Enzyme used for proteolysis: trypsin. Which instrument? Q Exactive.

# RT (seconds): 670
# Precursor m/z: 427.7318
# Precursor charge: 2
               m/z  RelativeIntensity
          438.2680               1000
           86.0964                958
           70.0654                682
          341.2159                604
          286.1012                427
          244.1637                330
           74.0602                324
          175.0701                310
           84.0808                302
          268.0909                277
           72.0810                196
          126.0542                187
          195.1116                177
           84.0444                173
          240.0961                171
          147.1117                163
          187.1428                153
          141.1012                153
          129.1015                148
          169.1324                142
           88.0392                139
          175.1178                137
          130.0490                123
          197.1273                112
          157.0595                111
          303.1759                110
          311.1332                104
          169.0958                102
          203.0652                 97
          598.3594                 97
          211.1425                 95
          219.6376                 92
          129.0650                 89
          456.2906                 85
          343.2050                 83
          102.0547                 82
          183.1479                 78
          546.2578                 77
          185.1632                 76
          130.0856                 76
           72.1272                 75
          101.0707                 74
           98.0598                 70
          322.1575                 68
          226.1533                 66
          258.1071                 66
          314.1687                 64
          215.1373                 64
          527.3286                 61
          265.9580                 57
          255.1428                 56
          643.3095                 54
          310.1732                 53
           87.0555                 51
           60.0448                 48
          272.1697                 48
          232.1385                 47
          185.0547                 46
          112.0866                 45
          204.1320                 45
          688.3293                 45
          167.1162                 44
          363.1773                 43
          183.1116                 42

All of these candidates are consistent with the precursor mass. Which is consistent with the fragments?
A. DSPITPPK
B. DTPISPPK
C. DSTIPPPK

Selected: C, DSTIPPPK. Ion matches (b and y): 4 for A, 3 for B and 6 for C.

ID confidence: high, 99%
Fragment ions:
* 438.2680 = y4+
* 86.0964 = imm L/I
* 70.0654 = imm P
* 341.2159 = y3+
* 286.1012 = b3-H2O+
* 244.1637 = y2+
* 74.0602 = imm T
* 175.0701 = a2+
* 84.0808 = imm K-NH3
* 195.1116 = PP internal
* 147.1117 = y1+
* 187.1428 = TI-CO internal
* 129.1015 = y1-H2O+
* 88.0392 = a1+
* 197.1273 = TI-H2O internal
* 203.0652 = b2+
* 211.1425 = IP internal
* 219.6376 = y4++
* 183.1479 = IP-CO internal
* 130.0856 = y1-NH3+
* 226.1533 = y2-H2O+
* 215.1373 = TI internal
* 60.0448 = imm S
* 185.0547 = b2-H2O+
* 167.1162 = PP-CO internal